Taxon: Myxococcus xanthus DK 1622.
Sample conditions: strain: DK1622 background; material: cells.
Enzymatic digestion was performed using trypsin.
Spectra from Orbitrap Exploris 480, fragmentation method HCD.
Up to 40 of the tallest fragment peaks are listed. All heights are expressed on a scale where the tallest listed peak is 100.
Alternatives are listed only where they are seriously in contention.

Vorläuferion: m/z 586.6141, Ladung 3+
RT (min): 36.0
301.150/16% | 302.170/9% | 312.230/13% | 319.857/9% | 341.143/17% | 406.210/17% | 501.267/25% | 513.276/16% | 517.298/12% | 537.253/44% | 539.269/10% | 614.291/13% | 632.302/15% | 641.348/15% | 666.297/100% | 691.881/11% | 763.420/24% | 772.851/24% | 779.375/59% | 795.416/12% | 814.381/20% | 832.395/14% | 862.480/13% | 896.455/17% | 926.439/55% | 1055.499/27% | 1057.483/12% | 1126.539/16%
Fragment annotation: TAQ internal = 301.150, b3 = 302.170, y3 = 406.210, b5 = 501.267, y4 = 537.253, b6-H2O = 614.291, b6 = 632.302, y5 = 666.297, y6 = 779.375, b8-H2O = 814.381, b8 = 832.395, y7 = 926.439, y8 = 1055.499, y9 = 1126.539
Matches:
1. TVTAQMAEFLEMC[+57.0215]VK (99%)
Elemental formula: C75H124N18O24S3
Calculated monoisotopic mass: 1756.8198 Da
Precursor mass error: +0.4 ppm
Matched intensity: 68%
Cleavages seen: 9 of 14